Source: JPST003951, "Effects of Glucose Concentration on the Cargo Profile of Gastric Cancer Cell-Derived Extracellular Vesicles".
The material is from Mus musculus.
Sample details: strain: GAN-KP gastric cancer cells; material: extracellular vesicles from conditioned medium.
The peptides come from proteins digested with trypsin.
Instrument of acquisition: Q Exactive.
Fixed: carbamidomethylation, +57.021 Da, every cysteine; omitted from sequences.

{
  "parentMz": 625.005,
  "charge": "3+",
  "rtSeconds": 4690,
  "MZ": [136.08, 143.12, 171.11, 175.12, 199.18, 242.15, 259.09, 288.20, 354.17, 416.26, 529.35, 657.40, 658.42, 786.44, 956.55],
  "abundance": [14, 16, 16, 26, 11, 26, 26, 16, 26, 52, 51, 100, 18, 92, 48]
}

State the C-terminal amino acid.
Arginine, R.

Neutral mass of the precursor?
Result 1871.993 Da; calc: (m/z − 1.00728) × 3.

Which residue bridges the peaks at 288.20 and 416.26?
A residue mass of 128.06, that of glutamine (Q), matches the observed gap of 128.06.

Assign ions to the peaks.
175.12 [y1 +R], 288.20 [y2 +I], 416.26 [y3 +Q], 529.35 [y4 +L], 657.40 [y5 +Q], 786.44 [y6 +E], 956.55 [y8 +GL], 259.09 [b2 +EE], 354.17 [b3-H2O], 143.12 [int GL-CO], 171.11 [int GL], 242.15 [int QL]

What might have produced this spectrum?
1. EELMMVLAGLEQLQIR: 0.99